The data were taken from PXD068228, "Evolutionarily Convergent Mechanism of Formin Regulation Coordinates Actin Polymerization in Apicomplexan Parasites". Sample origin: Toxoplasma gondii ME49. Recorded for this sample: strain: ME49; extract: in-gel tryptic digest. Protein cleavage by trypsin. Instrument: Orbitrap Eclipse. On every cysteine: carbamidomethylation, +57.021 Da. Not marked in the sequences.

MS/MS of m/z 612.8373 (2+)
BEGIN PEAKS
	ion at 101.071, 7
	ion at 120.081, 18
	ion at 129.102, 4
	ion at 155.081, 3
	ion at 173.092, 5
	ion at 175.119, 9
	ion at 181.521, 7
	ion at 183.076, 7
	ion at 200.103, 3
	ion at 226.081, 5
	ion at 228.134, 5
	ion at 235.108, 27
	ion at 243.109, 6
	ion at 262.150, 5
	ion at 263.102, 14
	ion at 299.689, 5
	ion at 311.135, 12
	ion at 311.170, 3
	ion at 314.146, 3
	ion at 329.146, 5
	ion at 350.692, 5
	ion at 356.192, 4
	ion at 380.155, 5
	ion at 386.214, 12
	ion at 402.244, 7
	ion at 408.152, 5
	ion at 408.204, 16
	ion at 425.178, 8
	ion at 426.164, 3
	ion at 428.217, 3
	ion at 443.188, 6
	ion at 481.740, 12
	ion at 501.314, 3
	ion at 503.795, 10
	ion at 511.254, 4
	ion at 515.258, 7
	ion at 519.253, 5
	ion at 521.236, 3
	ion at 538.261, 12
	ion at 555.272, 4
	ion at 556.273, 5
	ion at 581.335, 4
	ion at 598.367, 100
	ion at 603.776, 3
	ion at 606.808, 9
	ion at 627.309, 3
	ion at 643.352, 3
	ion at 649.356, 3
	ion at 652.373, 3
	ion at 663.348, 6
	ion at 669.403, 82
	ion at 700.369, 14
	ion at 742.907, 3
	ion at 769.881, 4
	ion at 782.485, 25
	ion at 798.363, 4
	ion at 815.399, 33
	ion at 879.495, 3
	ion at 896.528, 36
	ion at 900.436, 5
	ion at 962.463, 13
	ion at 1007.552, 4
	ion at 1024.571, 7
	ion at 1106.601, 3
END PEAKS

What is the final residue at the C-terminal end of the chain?
R, that is, arginine.

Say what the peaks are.
598.37 -> y5, 669.40 -> y6, 896.53 -> y8, 782.49 -> y7, 311.14 -> b3-H2O, 538.26 -> b5-H2O, 175.12 -> y1, 425.18 -> b4-H2O, 101.07 -> imm Q, 402.24 -> y3, 183.08 -> b2-H2O, 443.19 -> b4, 243.11 -> internal QN, 173.09 -> a2, 299.69 -> y5++, 556.27 -> b5, 329.15 -> b3, 228.13 -> internal NL, 356.19 -> internal QNL, 581.34 -> y5-NH3, 1007.55 -> y9-NH3, 426.16 -> b4-NH3, 652.37 -> y6-NH3, 314.15 -> internal AQN, 627.31 -> b6, 200.10 -> internal AQ, 501.31 -> y4, 879.50 -> y8-NH3

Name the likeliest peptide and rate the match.
EAQNLAPVVQR [0.99]

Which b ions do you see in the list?
b3, b4, b5 and b6.

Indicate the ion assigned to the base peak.
The identity of the m/z 598.367 peak is y5: the last 5 residues (PVVQR), charge 1+.

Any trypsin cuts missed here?
No site was missed.

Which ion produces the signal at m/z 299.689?
m/z 299.689 is labelled y5++, which refers to the last 5 residues (PVVQR), charge 2+.